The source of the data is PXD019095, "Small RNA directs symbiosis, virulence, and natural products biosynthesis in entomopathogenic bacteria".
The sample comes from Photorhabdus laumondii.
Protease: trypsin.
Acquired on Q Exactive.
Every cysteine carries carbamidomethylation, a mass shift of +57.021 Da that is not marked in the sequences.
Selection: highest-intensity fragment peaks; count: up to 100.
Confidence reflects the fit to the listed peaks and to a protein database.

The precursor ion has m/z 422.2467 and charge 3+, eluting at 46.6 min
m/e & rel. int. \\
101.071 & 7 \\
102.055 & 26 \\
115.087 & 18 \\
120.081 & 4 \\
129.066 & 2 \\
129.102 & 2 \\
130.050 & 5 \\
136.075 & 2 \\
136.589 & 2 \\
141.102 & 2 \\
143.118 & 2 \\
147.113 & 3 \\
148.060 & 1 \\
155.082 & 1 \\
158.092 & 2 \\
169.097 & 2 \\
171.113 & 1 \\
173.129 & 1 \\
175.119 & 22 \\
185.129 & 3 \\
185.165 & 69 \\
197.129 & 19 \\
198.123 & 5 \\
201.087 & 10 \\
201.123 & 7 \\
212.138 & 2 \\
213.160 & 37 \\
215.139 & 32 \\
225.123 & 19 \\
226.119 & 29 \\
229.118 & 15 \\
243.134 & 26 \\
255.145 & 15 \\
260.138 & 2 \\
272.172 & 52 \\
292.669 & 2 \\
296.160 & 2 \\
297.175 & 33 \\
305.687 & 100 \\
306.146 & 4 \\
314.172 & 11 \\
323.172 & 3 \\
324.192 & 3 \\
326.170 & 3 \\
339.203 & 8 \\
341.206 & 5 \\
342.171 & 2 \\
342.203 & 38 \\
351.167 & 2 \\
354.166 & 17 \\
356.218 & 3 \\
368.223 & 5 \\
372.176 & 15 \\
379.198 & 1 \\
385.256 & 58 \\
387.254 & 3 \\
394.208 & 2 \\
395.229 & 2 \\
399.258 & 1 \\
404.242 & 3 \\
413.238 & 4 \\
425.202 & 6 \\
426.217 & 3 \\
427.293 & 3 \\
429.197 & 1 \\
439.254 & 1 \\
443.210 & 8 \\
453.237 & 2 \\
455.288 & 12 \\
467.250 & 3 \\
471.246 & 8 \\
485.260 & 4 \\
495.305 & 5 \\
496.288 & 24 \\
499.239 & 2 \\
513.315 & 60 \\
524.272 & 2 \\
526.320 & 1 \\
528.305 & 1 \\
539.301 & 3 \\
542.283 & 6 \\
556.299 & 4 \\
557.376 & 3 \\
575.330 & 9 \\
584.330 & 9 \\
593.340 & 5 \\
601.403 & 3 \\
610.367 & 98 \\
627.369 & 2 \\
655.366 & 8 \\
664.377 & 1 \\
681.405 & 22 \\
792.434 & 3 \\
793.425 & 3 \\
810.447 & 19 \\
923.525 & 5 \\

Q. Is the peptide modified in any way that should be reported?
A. Modifications to report: none.

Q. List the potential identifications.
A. {"LVELEAPQLPR": "99%"}

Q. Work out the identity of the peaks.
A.
imm. Q	101.071
imm. E	102.055
y2++	136.589
internal AP-CO	141.102
y1-NH3	158.092
internal AP	169.097
y1	175.119
a2	185.165
internal PQ-CO	198.123
internal EA	201.087
internal VE-CO	201.123
b2	213.160
internal EL-CO	215.139
internal EL-H2O	225.123
internal PQ	226.119
internal VE	229.118
internal EL	243.134
y2-NH3	255.145
y2	272.172
internal LEA-H2O	296.160
y5-NH3++	297.175
y5++	305.687
internal LEA	314.172
b3-H2O	324.192
internal PQL	339.203
y6++	341.206
b3	342.203
internal ELE-H2O	354.166
internal ELE	372.176
y3	385.256
a4	427.293
internal ELEA	443.210
b4	455.288
internal VELE	471.246
y4-H2O	495.305
y4-NH3	496.288
y4	513.315
b5	584.330
y5-NH3	593.340
y5	610.367
a6	627.369
b6	655.366
y6-NH3	664.377
y6	681.405
y7-H2O	792.434
y7-NH3	793.425
y7	810.447
y8	923.525

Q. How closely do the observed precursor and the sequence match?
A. m/z (calc) = 422.2468; error = -0.3 ppm.

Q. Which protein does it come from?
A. Lipoprotein (GPY51_13010, A0A6L9JT83), residues 179 to 189.

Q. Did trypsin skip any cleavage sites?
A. No site was missed.